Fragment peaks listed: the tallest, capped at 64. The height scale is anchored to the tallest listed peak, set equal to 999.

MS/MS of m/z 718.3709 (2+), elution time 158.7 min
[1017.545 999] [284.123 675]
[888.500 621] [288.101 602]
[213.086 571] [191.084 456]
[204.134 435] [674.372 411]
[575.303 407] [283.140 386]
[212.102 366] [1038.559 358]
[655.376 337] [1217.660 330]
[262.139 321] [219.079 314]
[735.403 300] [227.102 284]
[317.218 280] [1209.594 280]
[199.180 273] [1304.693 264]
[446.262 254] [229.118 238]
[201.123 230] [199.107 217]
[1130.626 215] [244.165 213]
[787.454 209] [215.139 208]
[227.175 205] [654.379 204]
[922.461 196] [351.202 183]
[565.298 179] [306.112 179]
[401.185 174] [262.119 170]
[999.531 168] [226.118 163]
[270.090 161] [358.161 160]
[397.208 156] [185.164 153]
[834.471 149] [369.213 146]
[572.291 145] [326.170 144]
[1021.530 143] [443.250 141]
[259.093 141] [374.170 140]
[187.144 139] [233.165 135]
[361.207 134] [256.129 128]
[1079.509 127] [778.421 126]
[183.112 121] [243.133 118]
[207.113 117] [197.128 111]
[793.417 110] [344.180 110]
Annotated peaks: [(204.134, "y2"), (317.218, "y3"), (446.262, "y4"), (575.303, "y5"), (674.372, "y6"), (787.454, "y7"), (888.500, "y8"), (1017.545, "y9"), (1130.626, "y10"), (1217.660, "y11"), (1304.693, "y12"), (219.079, "b2"), (306.112, "b3"), (999.531, "y9-H2O"), (288.101, "b3-H2O"), (401.185, "b4-H2O"), (191.084, "a2"), (326.170, "internal IET-H2O"), (344.180, "internal IET"), (358.161, "internal VEE"), (443.250, "internal ETLV")]
Proposed peptide: MSSIETLVEEIGK, 0.99
Formula: C61H106N14O23S | Precursor mass error: -0.2 ppm | Cleavages seen: 11 of 12 | Protein match: Large ribosomal subunit protein bL12 (rplL, Q8KG16) | Position in protein: 1-13 | Observed mass: 1434.727 Da | Order not fixed by the main ion series: G12-K13

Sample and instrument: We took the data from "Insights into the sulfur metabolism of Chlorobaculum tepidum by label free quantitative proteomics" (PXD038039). The sample was obtained from Chlorobaculum tepidum TLS. Recorded for this sample: material: whole cell lysate; time: 20 hours post incubation. Protease for the digest: trypsin. Fragmented using HCD.